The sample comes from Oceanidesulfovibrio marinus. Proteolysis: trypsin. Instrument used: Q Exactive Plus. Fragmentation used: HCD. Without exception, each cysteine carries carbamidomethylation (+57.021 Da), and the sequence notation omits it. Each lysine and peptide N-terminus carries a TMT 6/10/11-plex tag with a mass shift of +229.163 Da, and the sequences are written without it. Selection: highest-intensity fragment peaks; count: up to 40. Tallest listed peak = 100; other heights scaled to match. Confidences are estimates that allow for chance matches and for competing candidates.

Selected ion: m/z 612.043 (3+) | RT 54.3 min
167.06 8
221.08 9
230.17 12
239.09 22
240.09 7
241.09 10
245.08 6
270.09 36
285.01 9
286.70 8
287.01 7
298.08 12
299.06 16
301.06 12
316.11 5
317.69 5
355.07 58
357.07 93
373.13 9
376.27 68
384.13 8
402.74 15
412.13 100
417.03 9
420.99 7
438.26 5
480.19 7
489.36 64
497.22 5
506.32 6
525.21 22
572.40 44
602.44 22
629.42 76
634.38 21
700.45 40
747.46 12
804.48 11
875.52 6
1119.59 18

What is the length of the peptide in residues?
Peptide length = 12 residues.

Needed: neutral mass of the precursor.
1833.107 Da, the result of (m/z minus 1.00728) times 3.

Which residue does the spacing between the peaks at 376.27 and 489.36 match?
It works out to 113.09, which fits leucine or isoleucine (L/I) (residue mass 113.08).

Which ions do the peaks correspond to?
[(230.17, "whole tag"), (316.11, "int. AED"), (373.13, "int. GAED"), (376.27, "y1"), (489.36, "y2"), (506.32, "b2"), (602.44, "y3"), (634.38, "b3"), (747.46, "b4"), (804.48, "b5"), (875.52, "b6"), (1119.59, "b8")]

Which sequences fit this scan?
YIQIGAEDLILK - confident, 99%

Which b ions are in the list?
b2, b3, b4, b5, b6 and b8.

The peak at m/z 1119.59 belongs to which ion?
Ion: b8. m/z: 1119.59. Corresponds to the first 8 residues (YIQIGAED), charge 1+.

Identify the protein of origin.
4Fe-4S dicluster domain-containing protein (DQK91_16385, A0A6P1ZD44), residues 47 to 58.